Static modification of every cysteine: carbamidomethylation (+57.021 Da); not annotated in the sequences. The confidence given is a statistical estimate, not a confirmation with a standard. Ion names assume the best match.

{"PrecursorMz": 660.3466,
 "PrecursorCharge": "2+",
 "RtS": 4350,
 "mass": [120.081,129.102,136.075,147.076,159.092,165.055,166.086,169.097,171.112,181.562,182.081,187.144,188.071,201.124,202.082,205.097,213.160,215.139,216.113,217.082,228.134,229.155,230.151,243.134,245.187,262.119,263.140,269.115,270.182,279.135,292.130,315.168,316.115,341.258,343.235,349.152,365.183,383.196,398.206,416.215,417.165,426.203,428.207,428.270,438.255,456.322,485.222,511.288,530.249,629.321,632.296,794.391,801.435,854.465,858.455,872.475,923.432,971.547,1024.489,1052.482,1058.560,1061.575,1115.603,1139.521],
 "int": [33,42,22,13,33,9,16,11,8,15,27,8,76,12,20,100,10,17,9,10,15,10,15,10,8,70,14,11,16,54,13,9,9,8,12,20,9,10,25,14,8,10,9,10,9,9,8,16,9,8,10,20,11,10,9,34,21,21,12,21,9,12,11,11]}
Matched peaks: 205.097 -> y1, 262.119 -> y2, 349.152 -> y3, 230.151 -> b2, 343.235 -> b3, 456.322 -> b4, 801.435 -> b7, 872.475 -> b8, 971.547 -> b9, 1058.560 -> b10, 1115.603 -> b11, 854.465 -> b8-H2O, 315.168 -> AVSG internal, 316.115 -> DEA internal, 417.165 -> TDEA internal, 159.092 -> immonium W
Candidates:
* TKILTDEAVSGW 99%
Elemental formula: C59H94N14O20 | Intensity explained: 33% | Bonds covered: 8 of 11 | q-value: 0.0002 | Taxon: Homo sapiens | Observed mass: 1318.679 Da | Order taken from the database: T1-K2, T5-E7

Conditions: Species: Homo sapiens. The protease here was chymotrypsin. The peptide ions were fragmented by HCD; the mass spectrometer was Orbitrap Eclipse.